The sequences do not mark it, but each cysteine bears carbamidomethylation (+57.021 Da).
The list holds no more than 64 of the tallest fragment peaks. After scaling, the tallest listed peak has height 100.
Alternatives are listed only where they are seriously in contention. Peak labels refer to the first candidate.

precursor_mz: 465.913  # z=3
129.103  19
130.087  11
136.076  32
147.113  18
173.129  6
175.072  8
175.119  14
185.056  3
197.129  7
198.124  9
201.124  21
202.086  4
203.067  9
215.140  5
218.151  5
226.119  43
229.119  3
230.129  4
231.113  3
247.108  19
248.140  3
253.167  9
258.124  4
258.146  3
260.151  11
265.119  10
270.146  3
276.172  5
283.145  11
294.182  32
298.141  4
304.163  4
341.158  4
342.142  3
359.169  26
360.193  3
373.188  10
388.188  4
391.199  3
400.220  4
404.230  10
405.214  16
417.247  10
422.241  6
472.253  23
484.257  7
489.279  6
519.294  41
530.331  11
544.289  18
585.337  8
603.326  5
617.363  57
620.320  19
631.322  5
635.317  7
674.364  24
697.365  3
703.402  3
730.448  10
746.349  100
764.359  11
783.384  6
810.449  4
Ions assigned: b6-H2O+ at 746.349; y4+ at 519.294; immonium Y at 136.076; y2+ at 294.182; int. RSD at 359.169; int. LRSD at 472.253; y1-H2O+ at 129.103; y1+ at 147.113; b4-H2O+ at 544.289; y3-NH3+ at 405.214; y4++ at 260.151; y1-NH3+ at 130.087; b6+ at 764.359; y3-H2O+ at 404.230; int. PQF at 373.188; a2+ at 265.119; y3+ at 422.241; b5-H2O+ at 631.322; y2-H2O+ at 276.172; b3-H2O+ at 388.188; int. RSD-H2O at 341.158
Peptide matches:
- EYLRSDIPQFK (confident)
Elemental formula: C64H98N16O19
Monoisotopic mass: 1394.7194 Da
Share of listed intensity explained: 51%
Cleavages seen: 5 of 10
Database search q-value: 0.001
Protein's organism: Fusobacterium nucleatum
Observed mass: 1394.717 Da

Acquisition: The origin of the sample is Fusobacterium nucleatum subsp. nucleatum ATCC 23726. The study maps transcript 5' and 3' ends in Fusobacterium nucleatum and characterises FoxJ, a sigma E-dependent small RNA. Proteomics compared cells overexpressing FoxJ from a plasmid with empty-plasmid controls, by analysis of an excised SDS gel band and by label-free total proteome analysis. Experimental condition: strain: ATCC 23726; material: cells; genome: NZ_CP028109.1. Enzyme: trypsin. The instrument in this experiment was Orbitrap Fusion; ions were fragmented by HCD.